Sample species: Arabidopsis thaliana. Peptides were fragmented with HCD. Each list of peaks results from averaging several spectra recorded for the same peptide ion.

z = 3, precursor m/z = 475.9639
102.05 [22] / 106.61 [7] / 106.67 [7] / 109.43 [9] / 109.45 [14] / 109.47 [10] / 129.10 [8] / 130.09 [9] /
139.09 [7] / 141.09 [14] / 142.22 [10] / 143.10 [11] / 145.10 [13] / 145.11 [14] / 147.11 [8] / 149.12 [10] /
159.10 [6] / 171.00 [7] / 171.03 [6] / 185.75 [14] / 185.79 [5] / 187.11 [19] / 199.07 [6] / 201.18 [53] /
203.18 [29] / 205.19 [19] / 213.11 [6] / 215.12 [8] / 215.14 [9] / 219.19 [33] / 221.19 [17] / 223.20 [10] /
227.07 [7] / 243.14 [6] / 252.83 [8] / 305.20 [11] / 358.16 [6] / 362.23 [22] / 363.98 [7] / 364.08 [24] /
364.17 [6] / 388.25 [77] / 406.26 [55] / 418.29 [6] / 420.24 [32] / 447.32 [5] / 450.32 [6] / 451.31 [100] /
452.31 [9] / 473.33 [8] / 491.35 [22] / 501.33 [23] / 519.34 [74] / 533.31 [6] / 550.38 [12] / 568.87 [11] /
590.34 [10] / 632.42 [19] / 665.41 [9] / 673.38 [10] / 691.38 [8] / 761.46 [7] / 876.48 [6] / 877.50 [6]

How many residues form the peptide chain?
The peptide is 7 residues long.

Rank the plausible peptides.
(itraq8)-TLLEDVK(itraq8)
Conf.: 0.99

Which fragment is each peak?
451.31 = y1 +K(itraq8) | 550.38 = y2 +V | 665.41 = y3 +D | 406.26 = b1 +(itraq8)-T | 519.34 = b2 +L | 632.42 = b3 +L | 761.46 = b4 +E | 876.48 = b5 +D | 501.33 = b2-H2O | 491.35 = a2 | 358.16 = int LED | 102.05 = Imm-E | 305.20 = cleaved tag | 452.31 = y1+i | 877.50 = b5+i

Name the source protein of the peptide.
Serine--glyoxylate aminotransferase (AGT1, Q56YA5), residues 46 to 52.

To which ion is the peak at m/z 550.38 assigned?
The ion y2 accounts for m/z 550.38: the last 2 residues (VK), charge 1+.